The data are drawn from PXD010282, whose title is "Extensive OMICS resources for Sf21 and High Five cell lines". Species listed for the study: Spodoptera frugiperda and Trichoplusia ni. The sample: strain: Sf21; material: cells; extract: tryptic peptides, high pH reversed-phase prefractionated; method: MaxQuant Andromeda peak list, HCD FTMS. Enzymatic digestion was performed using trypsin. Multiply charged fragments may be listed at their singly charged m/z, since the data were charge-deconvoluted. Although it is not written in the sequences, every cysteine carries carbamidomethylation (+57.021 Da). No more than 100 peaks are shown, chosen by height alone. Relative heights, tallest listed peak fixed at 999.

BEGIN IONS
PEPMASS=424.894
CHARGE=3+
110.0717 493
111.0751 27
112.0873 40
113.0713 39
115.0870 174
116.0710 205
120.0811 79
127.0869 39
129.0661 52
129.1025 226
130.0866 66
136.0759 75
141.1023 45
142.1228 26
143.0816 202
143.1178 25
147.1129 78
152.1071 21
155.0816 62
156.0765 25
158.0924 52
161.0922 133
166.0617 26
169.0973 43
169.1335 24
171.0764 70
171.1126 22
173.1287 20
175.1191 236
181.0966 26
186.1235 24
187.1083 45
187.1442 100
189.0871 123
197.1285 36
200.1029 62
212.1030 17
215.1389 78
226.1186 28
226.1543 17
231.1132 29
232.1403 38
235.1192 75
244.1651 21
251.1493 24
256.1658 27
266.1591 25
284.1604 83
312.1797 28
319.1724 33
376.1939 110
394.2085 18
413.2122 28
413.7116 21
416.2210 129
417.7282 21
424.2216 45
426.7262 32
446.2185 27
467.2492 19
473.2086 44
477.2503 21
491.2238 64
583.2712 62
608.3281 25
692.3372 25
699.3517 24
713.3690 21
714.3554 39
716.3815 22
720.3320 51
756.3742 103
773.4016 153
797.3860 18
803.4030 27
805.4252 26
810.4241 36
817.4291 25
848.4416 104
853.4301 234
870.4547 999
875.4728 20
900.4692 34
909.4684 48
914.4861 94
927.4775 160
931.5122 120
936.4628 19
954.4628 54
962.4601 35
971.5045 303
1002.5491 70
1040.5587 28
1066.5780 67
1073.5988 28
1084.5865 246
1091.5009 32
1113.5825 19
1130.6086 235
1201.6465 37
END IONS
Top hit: STLTPGGSRPGSR (confident)
Formula: C51H89N19O19; Backbone bonds with an ion: 8 of 12
Ions assigned: 112.0873 imm R-NH3; 127.0869 internal PG-CO; 155.0816 internal PG; 158.0924 y1-NH3; 161.0922 a2; 171.0764 b2-H2O; 175.1191 y1; 187.1442 internal TL-CO; 189.0871 b2; 197.1285 internal TL-H2O; 200.1029 y4-NH3²⁺; 212.1030 internal PGG; 215.1389 internal TL; 284.1604 b3-H2O; 319.1724 y3; 416.2210 y4; 426.7262 y9-H2O²⁺; 477.2503 y10-H2O²⁺; 699.3517 y7-NH3; 716.3815 y7; 756.3742 y8-NH3; 773.4016 y8; 853.4301 y9-NH3; 870.4547 y9; 971.5045 y10; 1066.5780 y11-H2O; 1084.5865 y11